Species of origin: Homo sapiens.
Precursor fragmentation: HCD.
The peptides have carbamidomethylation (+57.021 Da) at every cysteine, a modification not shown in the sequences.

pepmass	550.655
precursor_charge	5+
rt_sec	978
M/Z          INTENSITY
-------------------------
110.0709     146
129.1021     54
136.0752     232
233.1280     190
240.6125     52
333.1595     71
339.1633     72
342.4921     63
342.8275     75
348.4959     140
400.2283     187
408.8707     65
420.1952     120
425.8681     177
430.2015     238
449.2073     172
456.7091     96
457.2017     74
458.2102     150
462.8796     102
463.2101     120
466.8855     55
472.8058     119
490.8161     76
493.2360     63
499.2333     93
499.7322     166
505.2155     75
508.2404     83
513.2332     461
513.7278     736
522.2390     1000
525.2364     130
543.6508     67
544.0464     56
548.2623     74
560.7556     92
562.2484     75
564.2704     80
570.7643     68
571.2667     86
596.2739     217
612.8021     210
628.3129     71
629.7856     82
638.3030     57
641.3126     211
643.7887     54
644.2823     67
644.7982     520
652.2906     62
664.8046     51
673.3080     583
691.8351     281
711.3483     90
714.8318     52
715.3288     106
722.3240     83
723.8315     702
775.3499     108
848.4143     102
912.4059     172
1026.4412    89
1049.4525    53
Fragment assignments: 400.2283 -> y3+; 628.3129 -> y5+; 775.3499 -> y6+; 912.4059 -> y7+; 456.7091 -> y7++; 525.2364 -> y8++; 560.7556 -> y9++; 596.2739 -> y10++; 644.7982 -> y11++; 430.2015 -> y11+++; 673.3080 -> y12++; 449.2073 -> y12+++; 723.8315 -> y13++; 458.2102 -> b8++; 522.2390 -> b9++; 348.4959 -> b9+++; 570.7643 -> b10++; 652.2906 -> b11++; 711.3483 -> y6-CH4SO+; 493.2360 -> y8-CH4SO++; 564.2704 -> y10-CH4SO++; 612.8021 -> y11-CH4SO++; 641.3126 -> y12-CH4SO++; 691.8351 -> y13-CH4SO++; 714.8318 -> y13-H2O++; 1026.4412 -> b9-NH3+; 513.2332 -> b9-H2O++; 513.7278 -> b9-NH3++; 562.2484 -> b10-NH3++; 643.7887 -> b11-NH3++; 722.3240 -> b13-H2O++; 420.1952 -> int HGQP; 110.0709 -> H immonium; 136.0752 -> Y immonium; 571.2667 -> b10++ iso1
Peptide: QQNNHVHGQPYTGPAAHHM[Oxidation]NNPQR - 99%
Modified residues: oxidation on M19
Molecular formula: C114H169N43O36S
Calculated mass: 2748.2436 Da
Share of listed intensity explained: 76%
Backbone bonds with an ion: 13 of 23
Species: Homo sapiens
Residues whose order the peaks leave open: Q1-G8, P22-R24